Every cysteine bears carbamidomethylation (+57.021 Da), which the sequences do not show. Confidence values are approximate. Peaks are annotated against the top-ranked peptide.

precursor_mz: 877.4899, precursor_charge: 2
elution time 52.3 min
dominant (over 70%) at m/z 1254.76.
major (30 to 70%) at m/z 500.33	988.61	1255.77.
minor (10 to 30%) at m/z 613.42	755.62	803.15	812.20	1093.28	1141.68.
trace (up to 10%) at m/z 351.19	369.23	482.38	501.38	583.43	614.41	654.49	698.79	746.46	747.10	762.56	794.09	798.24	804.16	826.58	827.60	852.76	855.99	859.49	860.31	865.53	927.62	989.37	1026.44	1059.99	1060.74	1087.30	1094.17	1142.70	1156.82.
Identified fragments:
  500.33 y5
  613.42 y6 +L
  583.43 b5
  654.49 b6 +A
  826.58 b8 +GD
  927.62 b9 +T
  1141.68 b11 +DV
  1254.76 b12 +L
  755.62 b15++ +PGT
  812.20 b16++ +L
  482.38 y5-H2O
  803.15 b16-H2O++
  501.38 y5 isotope
  614.41 y6 isotope
  1142.70 b11 isotope
  1255.77 b12 isotope
Proposed sequence: VRVIDAGDTDVLPGTLL (0.99)
Modified residues: none | Intensity explained: 69% | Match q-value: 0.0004 | From protein: DNA-directed RNA polymerase subunit beta' (rpoC, P37871) | Cleavage: one end was not made by the enzyme

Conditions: The material is from Bacillus subtilis subsp. subtilis str. 168. The sample: strain: 168 trp+; material: cells (intracellular proteins); extract: Lys-C digest; method: LTQ Orbitrap Elite, CID. Fragmentation mode: CID. MS2 resolution: low (0.5 m/z tolerance).